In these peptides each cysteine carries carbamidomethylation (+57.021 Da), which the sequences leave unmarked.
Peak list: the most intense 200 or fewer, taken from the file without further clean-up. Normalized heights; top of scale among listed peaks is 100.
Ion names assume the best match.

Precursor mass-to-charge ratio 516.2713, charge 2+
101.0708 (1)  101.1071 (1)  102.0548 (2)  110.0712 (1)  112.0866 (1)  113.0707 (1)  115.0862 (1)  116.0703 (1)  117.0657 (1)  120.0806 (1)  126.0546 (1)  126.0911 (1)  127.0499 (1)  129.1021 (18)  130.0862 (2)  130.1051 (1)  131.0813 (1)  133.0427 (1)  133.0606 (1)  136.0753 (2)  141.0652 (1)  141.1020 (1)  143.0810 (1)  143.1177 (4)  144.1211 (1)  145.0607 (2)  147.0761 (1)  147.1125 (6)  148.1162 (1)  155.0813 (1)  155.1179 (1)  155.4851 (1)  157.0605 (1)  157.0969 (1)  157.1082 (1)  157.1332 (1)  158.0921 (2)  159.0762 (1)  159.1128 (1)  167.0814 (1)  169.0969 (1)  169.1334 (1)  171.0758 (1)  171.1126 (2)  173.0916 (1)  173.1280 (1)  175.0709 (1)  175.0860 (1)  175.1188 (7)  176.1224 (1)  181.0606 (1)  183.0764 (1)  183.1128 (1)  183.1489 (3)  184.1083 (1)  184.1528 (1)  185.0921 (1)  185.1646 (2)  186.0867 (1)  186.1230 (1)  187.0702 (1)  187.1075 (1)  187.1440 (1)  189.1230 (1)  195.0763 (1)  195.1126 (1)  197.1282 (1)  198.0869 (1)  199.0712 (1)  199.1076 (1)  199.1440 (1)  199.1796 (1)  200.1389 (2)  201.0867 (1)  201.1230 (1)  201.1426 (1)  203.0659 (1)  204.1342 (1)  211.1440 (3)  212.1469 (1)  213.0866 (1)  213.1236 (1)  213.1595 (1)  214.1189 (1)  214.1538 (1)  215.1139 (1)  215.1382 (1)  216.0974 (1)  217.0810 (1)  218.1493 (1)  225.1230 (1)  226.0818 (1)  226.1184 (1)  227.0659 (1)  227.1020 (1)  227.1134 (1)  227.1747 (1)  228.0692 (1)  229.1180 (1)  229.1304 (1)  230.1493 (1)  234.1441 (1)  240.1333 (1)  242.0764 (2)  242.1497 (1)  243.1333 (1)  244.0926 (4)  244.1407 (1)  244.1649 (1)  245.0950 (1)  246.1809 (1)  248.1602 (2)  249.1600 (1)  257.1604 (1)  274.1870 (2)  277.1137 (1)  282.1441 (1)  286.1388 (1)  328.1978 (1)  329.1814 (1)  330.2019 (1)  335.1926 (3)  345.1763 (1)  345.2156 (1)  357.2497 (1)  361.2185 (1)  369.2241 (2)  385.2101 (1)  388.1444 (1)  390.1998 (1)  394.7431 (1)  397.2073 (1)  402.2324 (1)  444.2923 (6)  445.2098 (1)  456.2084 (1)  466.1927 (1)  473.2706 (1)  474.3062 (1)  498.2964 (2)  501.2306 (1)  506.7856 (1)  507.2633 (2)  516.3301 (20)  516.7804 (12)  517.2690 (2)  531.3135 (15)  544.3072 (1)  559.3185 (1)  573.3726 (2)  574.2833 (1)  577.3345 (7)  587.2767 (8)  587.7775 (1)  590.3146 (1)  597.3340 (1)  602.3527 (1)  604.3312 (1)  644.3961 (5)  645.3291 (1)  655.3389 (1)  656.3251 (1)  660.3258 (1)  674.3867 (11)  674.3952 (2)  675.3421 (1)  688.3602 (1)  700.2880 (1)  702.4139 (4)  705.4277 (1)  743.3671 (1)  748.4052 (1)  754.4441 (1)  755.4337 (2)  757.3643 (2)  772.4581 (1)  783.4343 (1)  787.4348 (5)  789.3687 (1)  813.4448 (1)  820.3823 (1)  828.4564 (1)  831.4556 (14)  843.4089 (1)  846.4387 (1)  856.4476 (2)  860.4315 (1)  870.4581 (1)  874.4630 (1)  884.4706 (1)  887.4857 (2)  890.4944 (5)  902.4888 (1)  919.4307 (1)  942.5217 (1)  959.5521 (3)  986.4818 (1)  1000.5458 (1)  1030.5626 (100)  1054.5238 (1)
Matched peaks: y1 147.1125, y2 248.1602, y3 335.1926, y5 531.3135, y6 644.3961, y7 772.4581, y8 887.4857, b2 145.0607, b4 388.1444, b5 501.2306, y1-H2O 129.1021, y1-NH3 130.0862, y2-H2O 230.1493, y7-H2O 754.4441, y7-NH3 755.4337, y8-NH3 870.4581, b2-H2O 127.0499, b3-H2O 242.0764, a2 117.0657, precursor-H2O++ 507.2633, imm. Q 101.0708, imm. K 101.1071, y1-H2O isotope 130.1051, y1 isotope 148.1162
Top hit: GSDQLPVSTK - very strong, 99%
Modified residues: none
Elemental formula: C43H74N12O17
Intensity explained: 18%
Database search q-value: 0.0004
Measured neutral mass: 1030.528 Da

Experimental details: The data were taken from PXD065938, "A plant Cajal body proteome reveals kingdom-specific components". Taxon: Nicotiana benthamiana. The sample: material: leaf nuclear fractions and isolated Cajal bodies; extract: fluorescence-activated sorted nuclei and particles, crosslink reversed; method: label-free, Orbitrap Exploris 480, top20 HCD; pooled peak list. Protease: trypsin. Processing: isotope clusters collapsed and converted to charge 1; other peaks left as measured.